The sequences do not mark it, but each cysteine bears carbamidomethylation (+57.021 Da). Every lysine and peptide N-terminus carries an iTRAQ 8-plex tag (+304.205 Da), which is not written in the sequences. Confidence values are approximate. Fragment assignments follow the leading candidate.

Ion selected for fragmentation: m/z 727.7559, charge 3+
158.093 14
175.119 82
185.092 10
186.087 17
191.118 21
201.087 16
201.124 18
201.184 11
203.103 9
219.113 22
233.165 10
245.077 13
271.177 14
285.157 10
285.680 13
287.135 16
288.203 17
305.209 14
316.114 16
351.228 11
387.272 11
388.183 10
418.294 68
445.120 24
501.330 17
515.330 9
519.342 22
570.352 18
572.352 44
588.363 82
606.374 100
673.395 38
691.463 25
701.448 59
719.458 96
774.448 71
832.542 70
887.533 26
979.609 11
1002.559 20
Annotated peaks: y1 +R = 175.119 | y2 +L = 288.203 | y3 +V = 387.272 | y4 +Q = 515.330 | y5 +G = 572.352 | y6 +T = 673.395 | y7 +T = 774.448 | y8 +I = 887.533 | y9 +D = 1002.559 | b1 +L = 418.294 | b2 +T = 519.342 | b3 +S = 606.374 | b4 +I = 719.458 | b5 +I = 832.542 | b6 +F = 979.609 | y1-17 = 158.093 | y2-17 = 271.177 | b2-18 = 501.330 | b3-18 = 588.363 | b4-18 = 701.448 | a4 = 691.463 | TT-18 internal = 185.092 | GQ internal = 186.087 | FA-28 internal = 191.118 | AE internal = 201.087 | SI internal = 201.124 | TT internal = 203.103 | FA internal = 219.113 | ED internal = 245.077 | GQV internal = 285.157 | TGQ internal = 287.135 | AED internal = 316.114 | TTGQ internal = 388.183 | tag ion = 305.209
First choice: LTSIIFAEDITTGQVLR 0.90
Matched intensity: 93%
Backbone bonds with an ion: 15 of 16
Neutral mass: 2180.246 Da

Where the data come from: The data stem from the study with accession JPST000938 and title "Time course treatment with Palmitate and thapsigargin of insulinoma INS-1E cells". This one is from Rattus rattus. The sample: material: INS-1E insulinoma cells; strain: INS-1E. Protease for the digest: trypsin. For these measurements the instrument was LTQ Orbitrap Velos and fragmentation was done by HCD.